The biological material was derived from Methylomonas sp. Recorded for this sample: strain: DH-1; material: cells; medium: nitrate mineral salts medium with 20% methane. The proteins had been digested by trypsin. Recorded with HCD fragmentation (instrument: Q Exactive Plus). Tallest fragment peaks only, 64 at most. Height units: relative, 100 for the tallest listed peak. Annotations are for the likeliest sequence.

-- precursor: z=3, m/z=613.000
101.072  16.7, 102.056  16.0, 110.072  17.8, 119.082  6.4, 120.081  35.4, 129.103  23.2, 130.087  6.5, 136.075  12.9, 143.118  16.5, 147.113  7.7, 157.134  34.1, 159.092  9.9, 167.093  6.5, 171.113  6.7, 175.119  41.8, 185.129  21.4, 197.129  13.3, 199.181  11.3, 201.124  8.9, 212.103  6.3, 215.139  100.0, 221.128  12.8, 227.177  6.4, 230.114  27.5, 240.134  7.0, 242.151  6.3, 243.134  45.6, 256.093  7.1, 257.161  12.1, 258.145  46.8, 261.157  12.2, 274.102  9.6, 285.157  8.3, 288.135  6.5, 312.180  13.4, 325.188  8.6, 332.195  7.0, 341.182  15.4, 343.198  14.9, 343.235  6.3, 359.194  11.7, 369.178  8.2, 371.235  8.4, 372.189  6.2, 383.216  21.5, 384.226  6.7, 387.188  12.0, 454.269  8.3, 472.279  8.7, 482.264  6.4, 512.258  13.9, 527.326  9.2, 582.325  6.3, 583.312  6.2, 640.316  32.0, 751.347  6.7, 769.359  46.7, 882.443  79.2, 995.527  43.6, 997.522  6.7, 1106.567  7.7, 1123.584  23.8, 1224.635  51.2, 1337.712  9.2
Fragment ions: y1 = 175.119, y2 = 312.180, y3 = 383.216, y4 = 512.258, y5 = 640.316, y6 = 769.359, y7 = 882.443, y8 = 995.527, y9 = 1123.584, y10 = 1224.635, y11 = 1337.712, b2 = 243.134, b4 = 387.188, y6-H2O = 751.347, y9-NH3 = 1106.567, b4-H2O = 369.178, b5-H2O = 482.264, a2 = 215.139, a4 = 359.194, internal-GL-CO = 143.118, internal-GL = 171.113, internal-LI-CO = 199.181, internal-TQ-H2O = 212.103, internal-LI = 227.177, internal-TQ = 230.114, internal-SGL-H2O = 240.134, internal-QI = 242.151, internal-ESG-H2O = 256.093, internal-SGL = 258.145, internal-ESG = 274.102, internal-ITQ-H2O = 325.188, internal-ITQ = 343.198, imm(Q) = 101.072, imm(E) = 102.056, imm(H) = 110.072
Sequences that fit: {"IESGLITQILEQEAHR": 0.99}
Molecular formula: C79H133N23O27 | Cleavages seen: 13 of 15 | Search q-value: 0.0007